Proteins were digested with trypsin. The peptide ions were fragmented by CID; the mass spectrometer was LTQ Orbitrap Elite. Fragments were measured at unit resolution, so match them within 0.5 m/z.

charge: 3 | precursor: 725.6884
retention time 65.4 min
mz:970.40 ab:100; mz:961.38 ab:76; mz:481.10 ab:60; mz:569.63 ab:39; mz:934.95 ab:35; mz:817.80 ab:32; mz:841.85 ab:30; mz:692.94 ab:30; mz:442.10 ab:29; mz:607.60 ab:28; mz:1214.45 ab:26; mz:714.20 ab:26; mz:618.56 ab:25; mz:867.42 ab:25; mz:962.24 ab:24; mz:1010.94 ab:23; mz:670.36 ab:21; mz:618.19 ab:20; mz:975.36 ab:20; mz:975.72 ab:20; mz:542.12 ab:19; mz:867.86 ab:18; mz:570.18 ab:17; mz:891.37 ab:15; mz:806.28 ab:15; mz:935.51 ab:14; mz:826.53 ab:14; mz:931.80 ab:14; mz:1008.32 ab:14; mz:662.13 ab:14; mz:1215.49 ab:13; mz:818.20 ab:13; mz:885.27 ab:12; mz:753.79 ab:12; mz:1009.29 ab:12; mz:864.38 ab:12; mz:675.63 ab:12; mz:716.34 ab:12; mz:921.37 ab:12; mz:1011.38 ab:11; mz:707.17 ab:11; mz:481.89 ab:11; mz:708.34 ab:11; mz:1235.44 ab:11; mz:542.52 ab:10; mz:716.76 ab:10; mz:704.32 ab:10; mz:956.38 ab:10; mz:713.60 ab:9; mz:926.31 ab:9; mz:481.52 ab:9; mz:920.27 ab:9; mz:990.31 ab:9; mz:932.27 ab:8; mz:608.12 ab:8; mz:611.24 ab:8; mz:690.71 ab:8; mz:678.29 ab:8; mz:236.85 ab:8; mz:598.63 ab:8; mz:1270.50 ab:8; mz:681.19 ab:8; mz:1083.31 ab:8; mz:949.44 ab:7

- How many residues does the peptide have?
  Residue count: 20.

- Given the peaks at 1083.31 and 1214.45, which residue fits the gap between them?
  The separation is 131.14, consistent with methionine (M) at residue mass 131.04.

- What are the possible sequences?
  GPASEVYLHEMPGGQFTNLK
Probability: 99%

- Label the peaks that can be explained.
  864.38 (y8); 961.38 (y9 +P); 481.10 (y9^2); 611.24 (y11^2 +EM); 817.80 (y14^2 +YLH); 867.42 (y15^2 +V); 931.80 (y16^2 +E); 975.36 (y17^2 +S); 1010.94 (y18^2 +A); 442.10 (b5); 704.32 (b7 +VY); 1083.31 (b10 +LHE); 542.12 (b10^2); 1214.45 (b11 +M); 607.60 (b11^2); 713.60 (b14^2 +PGG); 598.63 (b11-18^2); 841.85 (b16-18^2); 949.44 (b18-18^2); 962.24 (y9+i); 1215.49 (b11+i)

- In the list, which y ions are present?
  y8, y9, y11, y14, y15, y16, y17 and y18.